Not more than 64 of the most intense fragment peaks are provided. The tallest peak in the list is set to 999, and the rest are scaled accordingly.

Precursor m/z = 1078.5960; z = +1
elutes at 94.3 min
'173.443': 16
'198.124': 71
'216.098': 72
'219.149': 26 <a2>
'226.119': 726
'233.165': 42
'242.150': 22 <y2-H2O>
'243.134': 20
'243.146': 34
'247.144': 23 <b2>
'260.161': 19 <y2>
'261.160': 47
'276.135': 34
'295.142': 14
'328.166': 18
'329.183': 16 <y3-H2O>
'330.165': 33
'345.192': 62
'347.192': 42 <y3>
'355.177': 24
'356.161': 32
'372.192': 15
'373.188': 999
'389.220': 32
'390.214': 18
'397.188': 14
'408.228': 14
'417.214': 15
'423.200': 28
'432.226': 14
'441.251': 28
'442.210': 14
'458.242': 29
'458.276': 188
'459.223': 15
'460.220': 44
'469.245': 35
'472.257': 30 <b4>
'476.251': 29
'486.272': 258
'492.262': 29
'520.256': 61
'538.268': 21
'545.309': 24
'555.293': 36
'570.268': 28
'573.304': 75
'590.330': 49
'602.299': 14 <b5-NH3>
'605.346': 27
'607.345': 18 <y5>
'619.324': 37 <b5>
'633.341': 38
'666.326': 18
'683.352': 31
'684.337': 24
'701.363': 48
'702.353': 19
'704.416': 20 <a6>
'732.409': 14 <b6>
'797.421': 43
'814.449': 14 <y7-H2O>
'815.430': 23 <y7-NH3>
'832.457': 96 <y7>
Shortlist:
#1 FVPQFISQL, probability 0.90
PTMs: none | Theoretical neutral mass: 1077.5859 Da | Error: +2.6 ppm | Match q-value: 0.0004 | Protein: Collagen alpha-2(VI) chain (COL6A2, P12110) | Measured neutral mass: 1077.589 Da | Order not shown by the fragments: F1-V2, P3-Q4, Q8-L9

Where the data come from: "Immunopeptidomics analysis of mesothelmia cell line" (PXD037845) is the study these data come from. The sample originates from Homo sapiens. Sample preparation did not include digestion with a protease. Spectrometer: Orbitrap Fusion.